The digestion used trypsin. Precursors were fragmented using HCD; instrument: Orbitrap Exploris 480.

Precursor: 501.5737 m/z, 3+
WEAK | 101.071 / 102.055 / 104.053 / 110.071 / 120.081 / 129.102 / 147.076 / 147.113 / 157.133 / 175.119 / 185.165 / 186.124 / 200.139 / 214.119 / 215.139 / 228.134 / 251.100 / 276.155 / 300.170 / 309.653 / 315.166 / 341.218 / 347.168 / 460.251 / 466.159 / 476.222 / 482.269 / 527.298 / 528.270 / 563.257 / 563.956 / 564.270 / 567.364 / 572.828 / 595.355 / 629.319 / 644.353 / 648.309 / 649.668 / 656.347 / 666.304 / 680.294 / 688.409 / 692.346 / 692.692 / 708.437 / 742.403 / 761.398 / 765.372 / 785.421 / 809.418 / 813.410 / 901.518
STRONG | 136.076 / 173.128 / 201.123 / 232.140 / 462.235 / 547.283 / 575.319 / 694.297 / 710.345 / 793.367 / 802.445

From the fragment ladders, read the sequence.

The precursor m/z of 501.5737 at charge 3+ translates to a neutral mass of 1501.699 Da.

The y ladder begins at 19.018 (water plus a proton) and is read from the C-terminus:
y1 175.119: +156.101 = R
y2 232.140: +57.021 = G
y3 347.168: +115.028 = D
y4 460.251: +113.083 = L/I
y5 547.283: +87.032 = S
y6 710.345: +163.062 = Y
y7 809.418: +99.073 = V
Last y -> MH+ (whole peptide): 693.29 = a gap that this step does not resolve

b series, read from the N-terminus, starting from a proton (1.007):
b(n) 476.222: +475.215 = a gap that this step does not resolve
b(n) 563.257: +87.035 = S
b(n) 694.297: +131.040 = M
b(n) 793.367: +99.070 = V

That gives [475.215]SMVYSLDGR; these steps do not settle the rest. L = Leu or Ile.

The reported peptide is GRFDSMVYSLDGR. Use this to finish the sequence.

475.215: GRFD, 475.218 by calculation
The peptide's calculated mass is 1501.698 Da.

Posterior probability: 0.99
Labelled peaks:
b_6: 694.297
y_6: 710.345
y_5: 547.283
immonium Y: 136.076
b_7: 793.367
y_2: 232.140
a_7: 765.372
y_4: 460.251
b_5: 563.257
a_6: 666.304
y_3: 347.168
immonium M: 104.053
y_7: 809.418
b_4: 476.222
y_1: 175.119
immonium F: 120.081
Probable second peptide in the scan: TVNILWEK [z=2] - y_1 147.113, b_2 201.123, y_2 276.155, b_3 315.166, y_3 462.235, y_4 575.319, y_6 802.445, y_7 901.518